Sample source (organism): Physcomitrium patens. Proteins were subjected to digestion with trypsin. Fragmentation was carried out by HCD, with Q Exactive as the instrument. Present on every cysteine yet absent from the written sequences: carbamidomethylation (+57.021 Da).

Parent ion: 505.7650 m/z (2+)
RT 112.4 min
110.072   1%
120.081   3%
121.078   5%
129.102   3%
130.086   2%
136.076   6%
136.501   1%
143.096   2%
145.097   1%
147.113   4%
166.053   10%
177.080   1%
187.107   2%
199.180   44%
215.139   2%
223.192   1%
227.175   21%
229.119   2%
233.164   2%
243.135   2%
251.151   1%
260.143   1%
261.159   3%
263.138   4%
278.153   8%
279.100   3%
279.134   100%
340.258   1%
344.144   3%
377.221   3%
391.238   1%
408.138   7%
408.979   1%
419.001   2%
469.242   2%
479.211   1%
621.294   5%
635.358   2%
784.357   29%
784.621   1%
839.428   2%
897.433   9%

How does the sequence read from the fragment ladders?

Neutral precursor mass: 1009.515 Da, from m/z 505.7650 at charge 2+.

y fragments, read from the C-terminus, starting with one water and one proton (19.018):
y1 147.113: +128.095 = K
y2 278.153: +131.040 = M
y3 377.221: +99.068 = V
y5 621.294: +244.073 = a gap (could be D + E, or M(+15.99) + P, in either order)
y6 784.357: +163.063 = Y
y7 897.433: +113.076 = L/I
From the last y ion up to MH+: 113.09 = L/I

What the steps support is LLY[gap 244.073]VMK; they leave the rest open. Mass does not tell L from I, so L stands for either.

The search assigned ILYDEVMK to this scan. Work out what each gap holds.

DE weighs 244.070, for the gap of 244.073.
The peptide's calculated mass is 1009.515 Da.

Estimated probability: 0.99
Fragment assignments: y1 at 147.11 | y2 at 278.15 | y3 at 377.22 | y5 at 621.29 | y6 at 784.36 | y7 at 897.43 | b2 at 227.18 | y1-H2O at 129.10 | y1-NH3 at 130.09 | y2-H2O at 260.14 | a2 at 199.18 | internal EV at 229.12 | internal DEV at 344.14 | internal YDE at 408.14 | Y immonium at 136.08